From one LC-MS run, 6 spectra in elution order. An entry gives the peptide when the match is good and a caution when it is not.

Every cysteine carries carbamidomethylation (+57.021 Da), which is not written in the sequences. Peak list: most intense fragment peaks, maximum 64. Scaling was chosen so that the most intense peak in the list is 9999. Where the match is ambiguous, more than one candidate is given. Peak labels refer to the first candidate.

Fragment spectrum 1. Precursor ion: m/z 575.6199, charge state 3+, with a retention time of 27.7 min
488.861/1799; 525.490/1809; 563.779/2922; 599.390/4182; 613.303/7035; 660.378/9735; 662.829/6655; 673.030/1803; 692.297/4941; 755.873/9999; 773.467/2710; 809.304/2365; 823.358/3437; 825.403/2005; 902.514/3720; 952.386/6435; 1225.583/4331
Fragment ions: 660.378 = y(6)+, 773.467 = y(7)+, 902.514 = y(8)+, 692.297 = b(6)+, 952.386 = b(8)+
Best candidate: RDDFTGMELSGNKVR
Chance of being right: 90%
Runners-up: none in contention
Error: +3.9 ppm
Neutral mass: 1723.838 Da

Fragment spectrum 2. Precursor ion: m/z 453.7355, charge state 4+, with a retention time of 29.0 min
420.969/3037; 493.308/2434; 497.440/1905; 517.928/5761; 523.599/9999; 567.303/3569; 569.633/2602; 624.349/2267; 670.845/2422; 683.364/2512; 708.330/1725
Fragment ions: 493.308 = y(4)+, 624.349 = y(5)+, 670.845 = y(11)++, 523.599 = y(13)+++
Best candidate: DKDLAHIEEHMKAFK
Chance of being right: 65%
Runners-up: another sequence or form, 35%
Neutral mass: 1810.913 Da

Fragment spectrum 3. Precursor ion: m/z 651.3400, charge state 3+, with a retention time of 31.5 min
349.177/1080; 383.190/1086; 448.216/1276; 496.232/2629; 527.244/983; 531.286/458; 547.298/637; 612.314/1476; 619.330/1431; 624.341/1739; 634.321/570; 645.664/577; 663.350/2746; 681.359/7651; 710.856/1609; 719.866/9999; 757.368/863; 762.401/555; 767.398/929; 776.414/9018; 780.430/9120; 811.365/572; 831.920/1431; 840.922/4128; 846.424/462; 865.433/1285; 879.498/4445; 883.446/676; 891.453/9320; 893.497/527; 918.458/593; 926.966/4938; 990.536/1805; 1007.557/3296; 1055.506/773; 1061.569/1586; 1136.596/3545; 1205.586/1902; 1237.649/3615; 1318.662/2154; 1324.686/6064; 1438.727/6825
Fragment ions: none
Best candidate: no peptide assigned
Neutral mass: 1950.998 Da

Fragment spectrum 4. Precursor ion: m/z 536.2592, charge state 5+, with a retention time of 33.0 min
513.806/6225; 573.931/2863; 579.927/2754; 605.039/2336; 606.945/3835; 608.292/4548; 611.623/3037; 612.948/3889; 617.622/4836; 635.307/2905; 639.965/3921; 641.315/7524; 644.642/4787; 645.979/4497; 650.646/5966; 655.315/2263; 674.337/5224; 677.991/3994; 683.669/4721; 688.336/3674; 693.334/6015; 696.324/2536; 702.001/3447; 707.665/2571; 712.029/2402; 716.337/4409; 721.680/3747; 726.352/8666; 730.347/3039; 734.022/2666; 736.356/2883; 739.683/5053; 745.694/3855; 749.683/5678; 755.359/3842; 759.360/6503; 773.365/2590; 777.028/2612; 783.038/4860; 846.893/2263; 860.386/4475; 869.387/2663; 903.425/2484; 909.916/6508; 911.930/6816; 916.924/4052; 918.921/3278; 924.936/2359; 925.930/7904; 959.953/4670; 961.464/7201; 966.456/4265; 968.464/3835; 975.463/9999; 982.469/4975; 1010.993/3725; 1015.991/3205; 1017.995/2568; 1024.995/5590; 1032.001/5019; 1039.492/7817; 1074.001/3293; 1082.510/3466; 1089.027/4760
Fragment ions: none
Best candidate: unknown
Neutral mass: 2676.260 Da

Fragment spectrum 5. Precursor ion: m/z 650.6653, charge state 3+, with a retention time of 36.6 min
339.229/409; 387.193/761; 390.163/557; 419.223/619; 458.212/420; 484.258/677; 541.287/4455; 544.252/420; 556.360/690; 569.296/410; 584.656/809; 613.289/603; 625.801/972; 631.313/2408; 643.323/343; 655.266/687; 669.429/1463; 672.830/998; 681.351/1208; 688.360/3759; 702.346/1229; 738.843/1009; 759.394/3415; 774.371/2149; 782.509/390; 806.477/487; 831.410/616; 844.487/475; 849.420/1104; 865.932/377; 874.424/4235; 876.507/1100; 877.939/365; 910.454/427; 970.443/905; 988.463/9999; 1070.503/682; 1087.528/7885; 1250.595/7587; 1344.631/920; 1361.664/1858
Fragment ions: none
Best candidate: unassigned
Neutral mass: 1948.974 Da

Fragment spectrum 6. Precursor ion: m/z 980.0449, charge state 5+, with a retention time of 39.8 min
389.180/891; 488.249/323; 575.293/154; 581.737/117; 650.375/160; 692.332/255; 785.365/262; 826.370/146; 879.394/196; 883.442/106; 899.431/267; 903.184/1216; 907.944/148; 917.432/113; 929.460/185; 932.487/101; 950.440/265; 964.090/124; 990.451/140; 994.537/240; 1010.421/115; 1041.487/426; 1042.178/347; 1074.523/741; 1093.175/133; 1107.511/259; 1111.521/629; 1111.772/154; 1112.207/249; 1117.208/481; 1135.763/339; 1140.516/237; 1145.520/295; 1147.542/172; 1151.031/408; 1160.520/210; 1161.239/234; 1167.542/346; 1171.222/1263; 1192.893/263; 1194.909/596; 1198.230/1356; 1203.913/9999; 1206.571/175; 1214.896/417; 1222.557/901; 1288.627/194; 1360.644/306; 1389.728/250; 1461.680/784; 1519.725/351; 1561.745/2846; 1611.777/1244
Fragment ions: none
Best candidate: unassigned
Neutral mass: 4895.188 Da

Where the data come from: The specimen is from Arabidopsis thaliana. The digesting enzyme was trypsin. Acquisition instrument: Q Exactive.